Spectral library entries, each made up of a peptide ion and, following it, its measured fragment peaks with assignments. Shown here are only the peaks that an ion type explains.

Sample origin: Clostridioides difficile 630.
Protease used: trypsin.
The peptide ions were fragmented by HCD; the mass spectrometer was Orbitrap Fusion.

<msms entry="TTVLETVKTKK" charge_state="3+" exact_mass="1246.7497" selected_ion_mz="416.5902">
<mz_array>147.113 175.108 185.092 203.104 244.166 275.209 344.185 358.245 376.257 408.253 473.803 504.354 603.423 704.477 833.514 946.608</mz_array>
<intensity_array>73.2 54.8 34.0 23.4 100.0 23.9 17.9 27.2 41.8 21.6 34.9 29.5 22.9 56.3 63.4 28.8</intensity_array>
<label>"y1+" "a2+" "b2-H2O+" "b2+" "y4-NH3++" "y2+" "int LET" "y3-H2O+" "y3+" "y7-H2O++" "y8++" "y4+" "y5+" "y6+" "y7+" "y8+"</label>
</msms>
Estimated confidence: 0.99

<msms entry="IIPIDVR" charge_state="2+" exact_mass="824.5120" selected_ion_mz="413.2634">
<mz_array>158.092 175.119 183.149 187.108 199.181 211.144 215.101 227.176 257.160 274.187 300.179 326.171 372.186 389.214 425.242 502.298 582.323 599.351</mz_array>
<intensity_array>3.4 16.5 22.3 2.6 37.2 6.7 2.4 3.6 5.3 100.0 9.8 10.6 2.3 17.8 2.4 16.9 2.2 40.3</intensity_array>
<label>"y1-NH3+" "y1+" "int IP-CO" "int DV-CO" "a2+" "int IP" "int DV" "b2+" "y2-NH3+" "y2+" "y5++" "int PID" "y3-NH3+" "y3+" "int PIDV" "y4+" "y5-NH3+" "y5+"</label>
</msms>
Estimated confidence: 0.99

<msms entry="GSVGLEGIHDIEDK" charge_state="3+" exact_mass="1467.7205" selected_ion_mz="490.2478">
<mz_array>147.113 226.118 262.139 528.262 613.315 619.295 756.354 926.456</mz_array>
<intensity_array>76.3 51.7 72.9 55.8 41.6 46.7 100.0 98.4</intensity_array>
<label>"y1+" "b3-H2O+" "y2+" "y9++" "y11++" "y5+" "y6+" "y8+"</label>
</msms>
Estimated confidence: 0.99

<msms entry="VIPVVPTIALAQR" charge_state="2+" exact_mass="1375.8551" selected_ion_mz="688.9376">
<mz_array>169.134 175.119 185.165 197.129 199.108 213.160 296.197 310.213 374.216 383.227 409.283 435.264 484.797 487.300 496.314 558.336 671.421 772.470 851.506 852.500 869.521 968.588 1067.659 1164.712</mz_array>
<intensity_array>26.4 3.1 13.0 64.6 1.7 4.0 23.7 2.1 2.0 2.7 1.5 8.8 2.6 2.6 1.5 6.8 3.8 6.8 2.0 2.7 100.0 16.9 3.8 18.7</intensity_array>
<label>"int PV-CO" "y1+" "a2+" "int PV" "int PT" "b2+" "int PVV" "b3+" "y3+" "int PTIA" "b4+" "y8++" "y9++" "y4+" "int PTIAL" "y5+" "y6+" "y7+" "y8-H2O+" "y8-NH3+" "y8+" "y9+" "y10+" "y11+"</label>
</msms>
Estimated confidence: 0.99

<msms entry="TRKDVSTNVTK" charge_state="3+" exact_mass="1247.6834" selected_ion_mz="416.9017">
<mz_array>147.112 242.136 248.159 251.142 461.276 501.281 562.318</mz_array>
<intensity_array>52.5 35.4 61.9 30.6 22.2 100.0 35.3</intensity_array>
<label>"y1+" "b4-H2O++" "y2+" "b4++" "y4+" "b4+" "y5+"</label>
</msms>
Estimated confidence: 0.99